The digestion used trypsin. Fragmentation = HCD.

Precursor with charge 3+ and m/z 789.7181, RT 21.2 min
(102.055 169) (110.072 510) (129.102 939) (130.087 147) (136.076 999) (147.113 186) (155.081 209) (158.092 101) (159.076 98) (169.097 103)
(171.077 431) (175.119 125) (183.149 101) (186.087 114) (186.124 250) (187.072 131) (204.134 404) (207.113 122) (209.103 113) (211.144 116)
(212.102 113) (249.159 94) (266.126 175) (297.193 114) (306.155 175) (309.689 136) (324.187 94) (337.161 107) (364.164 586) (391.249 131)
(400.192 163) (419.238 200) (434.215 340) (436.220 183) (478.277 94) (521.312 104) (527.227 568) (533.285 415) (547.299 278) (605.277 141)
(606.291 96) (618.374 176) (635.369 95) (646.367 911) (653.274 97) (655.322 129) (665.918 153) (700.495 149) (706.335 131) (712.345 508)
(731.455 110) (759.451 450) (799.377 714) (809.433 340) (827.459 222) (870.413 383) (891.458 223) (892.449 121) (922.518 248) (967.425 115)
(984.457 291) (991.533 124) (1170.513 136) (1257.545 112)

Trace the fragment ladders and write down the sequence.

The uncharged mass of the precursor at m/z 789.7181 (3+) is 2366.132 Da.

y ladder (C-terminus first), start = water + proton (19.018):
y1 147.113: +128.095 = K
y2 204.134: +57.021 = G
y3 364.164: +160.030 = C(+57.02)
y4 527.227: +163.063 = Y
y5 655.322: +128.095 = K
y6 712.345: +57.023 = G
y7 799.377: +87.032 = S
y8 870.413: +71.036 = A
y9 984.457: +114.044 = N
y11 1170.513: +186.056 = possibly A + D, or E + G (order not shown)
y12 1257.545: +87.032 = S
Delta mass, final y ion to intact peptide (MH+): 1109.59 = an unread stretch

b ions read from the N-terminal end; the starting point is a proton (1.007):
b2 211.144: +210.137 = possibly L/I + P (order not shown)
b4 419.238: +208.094 = possibly A + H (order not shown)
b5 547.299: +128.061 = Q
b6 646.367: +99.068 = V
b7 759.451: +113.084 = L/I
b8 922.518: +163.067 = Y

Given the precursor mass, the b ion at 922.518 and the y ion at 1257.545 break bonds that are 188.08 apart: possibly S + T (order not shown)

From these steps alone: [210.137][208.094]QVLY[188.08]S[186.056]NASGKYC(+57.02)GK. L = Leu or Ile.

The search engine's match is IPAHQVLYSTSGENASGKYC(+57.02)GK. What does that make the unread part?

210.137 = IP (calculated 210.137)
208.094 = AH (calculated 208.096)
188.08 = ST (calculated 188.080)
186.056 = GE (calculated 186.064)
Calculated mass 2366.132 Da; observed 2366.132 Da.

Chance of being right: 99%
Peak assignments:
ion	m/z
immonium E	102.055
immonium H	110.072
y1-H2O+	129.102
y1-NH3+	130.087
immonium Y	136.076
y1+	147.113
int(NA-CO)	158.092
int(AS)	159.076
int(PA)	169.097
a2+	183.149
int(NA)	186.087
y2-H2O+	186.124
int(GE)	187.072
y2+	204.134
int(AH)	209.103
b2+	211.144
int(HQ)	266.126
int(PAH)	306.155
int(AHQ)	337.161
y3+	364.164
y7++	400.192
b4+	419.238
int(PAHQ)	434.215
int(SGKY)	436.220
int(HQVL)	478.277
y4+	527.227
int(PAHQV)	533.285
b5+	547.299
a6+	618.374
b6+	646.367
y5+	655.322
y6+	712.345
a7+	731.455
b7+	759.451
y7+	799.377
y8+	870.413
b8+	922.518
y9-NH3+	967.425
y9+	984.457
b9-H2O+	991.533
y11+	1170.513
y12+	1257.545